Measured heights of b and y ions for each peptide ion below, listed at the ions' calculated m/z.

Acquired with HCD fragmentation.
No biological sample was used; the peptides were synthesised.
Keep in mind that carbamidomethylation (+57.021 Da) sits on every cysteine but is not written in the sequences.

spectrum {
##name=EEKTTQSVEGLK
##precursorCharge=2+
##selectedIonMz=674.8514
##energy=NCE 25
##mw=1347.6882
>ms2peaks
147.113 / 213 = y1
259.092 / 85 = b2
260.197 / 40 = y2
317.218 / 295 = y3
387.187 / 97 = b3
446.261 / 129 = y4
488.235 / 132 = b4
545.257 / 16 = b10++
545.329 / 56 = y5
545.809 / 1000 = y10++
589.283 / 50 = b5
610.330 / 522 = y11++
632.361 / 286 = y6
717.341 / 47 = b6
760.420 / 208 = y7
804.373 / 17 = b7
861.468 / 512 = y8
903.442 / 34 = b8
962.515 / 822 = y9
1032.484 / 76 = b9
1089.506 / 40 = b10
1090.610 / 127 = y10
1202.590 / 84 = b11
}

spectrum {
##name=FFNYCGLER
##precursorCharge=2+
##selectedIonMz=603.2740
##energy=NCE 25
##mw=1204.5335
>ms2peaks
175.119 / 49 = y1
295.144 / 273 = b2
304.162 / 40 = y2
317.652 / 4 = y5++
399.184 / 22 = y6++
409.187 / 164 = b3
417.246 / 13 = y3
456.206 / 73 = y7++
474.267 / 162 = y4
529.740 / 101 = y8++
572.250 / 36 = b4
634.298 / 346 = y5
732.281 / 12 = b5
797.361 / 378 = y6
911.404 / 1000 = y7
1058.472 / 122 = y8
}

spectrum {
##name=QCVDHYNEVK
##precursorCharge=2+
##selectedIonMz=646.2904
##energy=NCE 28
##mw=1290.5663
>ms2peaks
147.113 / 791 = y1
246.181 / 1000 = y2
289.096 / 358 = b2
375.224 / 92 = y3
388.165 / 117 = b3
395.198 / 145 = y6++
452.712 / 130 = y7++
459.182 / 25 = b7++
489.267 / 273 = y4
502.246 / 105 = y8++
503.192 / 27 = b4
523.703 / 357 = b8++
573.238 / 38 = b9++
582.261 / 335 = y9++
640.251 / 35 = b5
652.330 / 457 = y5
789.389 / 614 = y6
803.314 / 35 = b6
904.416 / 629 = y7
1003.484 / 619 = y8
1046.400 / 324 = b8
1145.468 / 197 = b9
1163.515 / 101 = y9
}

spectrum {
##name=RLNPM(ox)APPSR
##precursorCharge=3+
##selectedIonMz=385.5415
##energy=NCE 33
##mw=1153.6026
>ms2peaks
175.119 / 310 = y1
228.632 / 90 = y4++
241.148 / 25 = b4++
262.151 / 71 = y2
270.192 / 46 = b2
314.665 / 12 = b5++
359.204 / 229 = y3
384.235 / 1000 = b3
447.237 / 31 = b8++
456.257 / 525 = y4
481.288 / 11 = b4
527.294 / 258 = y5
628.324 / 80 = b5
699.361 / 14 = b6
}

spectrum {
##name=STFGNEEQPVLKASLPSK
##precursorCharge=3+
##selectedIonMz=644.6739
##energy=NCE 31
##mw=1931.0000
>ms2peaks
147.113 / 103 = y1
189.087 / 440 = b2
234.145 / 81 = y2
331.198 / 868 = y3
365.727 / 19 = y7++
393.177 / 39 = b4
422.269 / 39 = y8++
444.282 / 76 = y4
520.329 / 477 = y10++
531.314 / 82 = y5
584.358 / 84 = y11++
602.351 / 265 = y6
636.262 / 26 = b6
648.880 / 298 = y12++
713.401 / 258 = y13++
730.446 / 228 = y7
770.422 / 357 = y14++
798.933 / 1000 = y15++
843.530 / 215 = y8
872.467 / 457 = y16++
942.598 / 50 = y9
1039.651 / 790 = y10
1167.710 / 85 = y11
1296.752 / 46 = y12
}

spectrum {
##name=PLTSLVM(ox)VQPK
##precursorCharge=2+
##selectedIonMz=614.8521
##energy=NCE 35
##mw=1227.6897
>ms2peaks
147.113 / 1000 = y1
211.144 / 832 = b2
244.166 / 555 = y2
312.192 / 154 = b3
372.224 / 108 = y3
399.224 / 100 = b4
471.293 / 66 = y4
566.326 / 50 = y10++
618.328 / 203 = y5
717.396 / 189 = y6
830.480 / 100 = y7
917.512 / 112 = y8
1018.560 / 312 = y9
1131.644 / 77 = y10
}

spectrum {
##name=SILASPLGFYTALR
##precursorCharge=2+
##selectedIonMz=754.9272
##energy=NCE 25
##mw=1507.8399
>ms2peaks
175.119 / 28 = y1
201.123 / 356 = b2
288.203 / 20 = y2
314.207 / 432 = b3
359.240 / 20 = y3
385.245 / 235 = b4
460.288 / 37 = y4
470.766 / 3 = y8++
472.277 / 205 = b5
519.293 / 283 = y9++
562.809 / 223 = y10++
569.329 / 14 = b6
598.327 / 19 = y11++
623.351 / 81 = y5
654.869 / 141 = y12++
682.413 / 20 = b7
711.411 / 3 = y13++
739.435 / 9 = b8
770.420 / 55 = y6
827.441 / 169 = y7
886.503 / 10 = b9
940.525 / 48 = y8
1037.578 / 1000 = y9
1049.567 / 5 = b10
1124.610 / 470 = y10
1150.614 / 3 = b11
1195.647 / 278 = y11
1221.651 / 3 = b12
1308.731 / 92 = y12
1334.735 / 2 = b13
}

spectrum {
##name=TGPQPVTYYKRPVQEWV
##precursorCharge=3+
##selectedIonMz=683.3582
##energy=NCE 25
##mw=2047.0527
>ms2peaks
118.086 / 52 = y1
159.076 / 99 = b2
304.166 / 83 = y2
384.188 / 68 = b4
681.357 / 54 = b7
757.388 / 33 = y6
808.433 / 50 = b14++
832.943 / 1000 = y13++
872.954 / 218 = b15++
896.973 / 72 = y14++
945.499 / 182 = y15++
965.994 / 60 = b16++
974.010 / 41 = y16++
}

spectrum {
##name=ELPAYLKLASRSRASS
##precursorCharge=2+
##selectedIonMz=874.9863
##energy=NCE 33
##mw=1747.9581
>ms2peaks
243.134 / 127 = b2
340.187 / 59 = b3
411.215 / 53 = y8++
411.224 / 53 = b4
420.220 / 56 = y4
507.252 / 46 = y5
574.287 / 73 = b5
588.346 / 49 = y11++
743.430 / 120 = b13++
753.923 / 1000 = y14++
810.465 / 437 = y15++
821.422 / 67 = y8
822.465 / 134 = b15++
928.550 / 54 = b8
934.506 / 64 = y9
1242.720 / 45 = b11
}

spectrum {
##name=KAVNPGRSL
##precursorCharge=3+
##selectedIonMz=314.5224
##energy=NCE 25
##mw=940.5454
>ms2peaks
132.102 / 19 = y1
200.139 / 75 = b2
219.134 / 21 = y2
265.158 / 1000 = y5++
299.208 / 323 = b3
375.235 / 86 = y3
413.251 / 96 = b4
432.257 / 954 = y4
529.309 / 604 = y5
}